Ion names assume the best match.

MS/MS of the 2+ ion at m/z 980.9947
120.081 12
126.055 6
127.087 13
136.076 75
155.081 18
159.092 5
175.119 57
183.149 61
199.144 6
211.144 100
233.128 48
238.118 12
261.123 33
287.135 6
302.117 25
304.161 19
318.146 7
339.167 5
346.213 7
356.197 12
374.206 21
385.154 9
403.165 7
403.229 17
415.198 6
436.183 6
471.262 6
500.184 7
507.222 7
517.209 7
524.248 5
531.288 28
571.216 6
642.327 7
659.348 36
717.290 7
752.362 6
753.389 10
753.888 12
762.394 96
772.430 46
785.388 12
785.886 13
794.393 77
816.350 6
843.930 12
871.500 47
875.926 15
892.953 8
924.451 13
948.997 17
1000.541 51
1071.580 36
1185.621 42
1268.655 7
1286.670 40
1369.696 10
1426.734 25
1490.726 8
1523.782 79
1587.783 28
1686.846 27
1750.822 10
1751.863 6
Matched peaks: 127.09 internal-PG-CO | 136.08 Imm-Y | 155.08 internal-PG | 175.12 y1 | 183.15 a2 | 211.14 b2 | 233.13 internal-PY-CO | 261.12 internal-PY | 287.14 y2-NH3 | 302.12 internal-PGM(ox) | 304.16 y2 | 318.15 internal-YPG | 346.21 a3 | 356.20 b3-H2O | 374.21 b3 | 403.17 internal-PGM(ox)T | 403.23 y3 | 415.20 internal-PYPG | 471.26 b4 | 517.21 internal-PGM(ox)TN | 531.29 y4 | 659.35 y5 | 762.39 y14-CH4SO^2+ | 772.43 y6 | 785.39 y14-H2O^2+ | 785.89 y14-NH3^2+ | 794.39 y14^2+ | 843.93 y15-CH4SO^2+ | 871.50 y7 | 875.93 y15^2+ | 924.45 y16^2+ | 949.00 precursor-CH4SO^2+ | 1000.54 y8 | 1071.58 y9 | 1185.62 y10 | 1268.66 y11-H2O | 1286.67 y11 | 1426.73 y13-CH4SO | 1490.73 y13 | 1523.78 y14-CH4SO | 1587.78 y14 | 1686.85 y15-CH4SO
Candidates:
  IPYPGM(ox)TNAEVLQQVER: 99%
Modified residues: oxidation on M6
Formula: C85H137N23O28S
Mass error: +1.2 ppm
Explained intensity: 88%
Bond coverage: 15 of 16
Source protein: non-specific protein-tyrosine kinase (PTSG_10481, F2UPS8)
Location: 466-482
Species: Salpingoeca rosetta
Order taken from the database: G5-M6

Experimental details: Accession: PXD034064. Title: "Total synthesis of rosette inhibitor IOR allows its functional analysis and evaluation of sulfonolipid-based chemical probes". Digestion: trypsin.